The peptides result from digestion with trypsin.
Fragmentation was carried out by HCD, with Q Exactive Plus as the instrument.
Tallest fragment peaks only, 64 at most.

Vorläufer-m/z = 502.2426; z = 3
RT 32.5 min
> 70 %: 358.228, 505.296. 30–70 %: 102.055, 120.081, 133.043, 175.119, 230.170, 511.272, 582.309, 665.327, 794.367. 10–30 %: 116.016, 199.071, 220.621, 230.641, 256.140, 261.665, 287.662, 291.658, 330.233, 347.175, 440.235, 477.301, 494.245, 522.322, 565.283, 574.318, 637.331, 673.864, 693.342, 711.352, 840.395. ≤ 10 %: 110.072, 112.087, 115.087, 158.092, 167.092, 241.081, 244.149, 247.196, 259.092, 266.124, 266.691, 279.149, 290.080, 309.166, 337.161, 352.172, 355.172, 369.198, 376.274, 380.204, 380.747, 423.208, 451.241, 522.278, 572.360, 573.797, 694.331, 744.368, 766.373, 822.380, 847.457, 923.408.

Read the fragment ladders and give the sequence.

The precursor sits at m/z 502.2426 with charge 3+, so the neutral mass is 1503.706 Da.

The y ions, taken from the C-terminus, build up from water plus a proton (19.018):
y1 175.119: +156.101 = R
y2 369.198: +194.079 = H(+57.02)
y3 440.235: +71.037 = A
y4 511.272: +71.037 = A
y5 582.309: +71.037 = A
y6 711.352: +129.043 = E
y7 840.395: +129.043 = E
From: last y ion; to: whole peptide (MH+); difference: 664.32 = an unresolved gap

b series from the N-terminal end, starting value H+ (1.007):
b1 358.228: +357.221 = Q with the terminal +229.16
b2 505.296: +147.068 = F
b3 665.327: +160.031 = C(+57.02)
b4 794.367: +129.040 = E
b5 923.408: +129.041 = E

Match: [+229.1629]-QFC[+57.0215]EEAAAH[+57.0215]R, calculated mass 1503.709 Da.

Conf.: fairly confident
Ions assigned: 102.055 (imm. E); 110.072 (imm. H); 112.087 (imm. R-NH3); 120.081 (imm. F); 133.043 (imm. C(cam)); 158.092 (y1-NH3); 175.119 (y1); 220.621 (y3^2+); 230.170 (cleaved tag); 241.081 (EE-H2O internal); 256.140 (y4^2+); 259.092 (EE internal); 266.124 (AH[+57.0215] internal); 290.080 (C[+57.0215]E internal); 291.658 (y5^2+); 330.233 (a1); 337.161 (AAH[+57.0215] internal); 347.175 (y6-H2O^2+); 352.172 (y2-NH3); 358.228 (b1); 369.198 (y2); 423.208 (y3-NH3); 440.235 (y3); 477.301 (a2); 494.245 (y4-NH3); 505.296 (b2); 511.272 (y4); 565.283 (y5-NH3); 582.309 (y5); 637.331 (a3); 665.327 (b3); 693.342 (y6-H2O); 694.331 (y6-NH3); 711.352 (y6); 766.373 (a4); 794.367 (b4); 822.380 (y7-H2O); 840.395 (y7); 923.408 (b5)